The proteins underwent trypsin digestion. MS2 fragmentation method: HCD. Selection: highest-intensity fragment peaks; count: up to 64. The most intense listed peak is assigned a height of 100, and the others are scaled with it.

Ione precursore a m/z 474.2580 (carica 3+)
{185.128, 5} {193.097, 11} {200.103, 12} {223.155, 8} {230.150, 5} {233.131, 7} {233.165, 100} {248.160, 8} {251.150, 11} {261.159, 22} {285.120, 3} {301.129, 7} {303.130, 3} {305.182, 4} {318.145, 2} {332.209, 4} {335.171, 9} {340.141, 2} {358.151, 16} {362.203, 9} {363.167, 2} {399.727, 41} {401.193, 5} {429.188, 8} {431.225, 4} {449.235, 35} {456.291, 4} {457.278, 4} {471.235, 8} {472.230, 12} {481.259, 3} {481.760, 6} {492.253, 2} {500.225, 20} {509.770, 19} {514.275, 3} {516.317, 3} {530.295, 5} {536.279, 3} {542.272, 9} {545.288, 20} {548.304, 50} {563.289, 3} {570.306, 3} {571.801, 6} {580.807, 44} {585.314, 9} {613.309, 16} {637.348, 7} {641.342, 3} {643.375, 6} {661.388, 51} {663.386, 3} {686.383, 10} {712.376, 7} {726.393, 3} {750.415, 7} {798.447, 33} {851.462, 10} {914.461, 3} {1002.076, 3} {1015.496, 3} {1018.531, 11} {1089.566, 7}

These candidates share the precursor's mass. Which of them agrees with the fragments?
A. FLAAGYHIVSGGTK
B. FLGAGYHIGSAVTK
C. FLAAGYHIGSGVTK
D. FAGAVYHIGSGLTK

It is A, FLAAGYHIVSGGTK.

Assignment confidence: very high
Labelled peaks:
233.17  a2
661.39  y7
548.30  y6
580.81  y12^2
399.73  y8^2
449.24  y5
798.45  y8
261.16  b2
545.29  y11^2
509.77  y10^2
358.15  int. GYH
200.10  int. AAG
1018.53  y10
251.15  int. HI
362.20  y4
248.16  y2
223.16  int. HI-28
471.24  int. GYHI
429.19  int. AGYH
637.35  y13^2
301.13  int. YH
1089.57  y11
643.38  y7-18
571.80  y12-18^2
230.15  y2-18
185.13  int. LA
431.23  y5-18
305.18  y3
303.13  int. SGGT
481.26  y9^2
536.28  y11-18^2
363.17  int. AAGY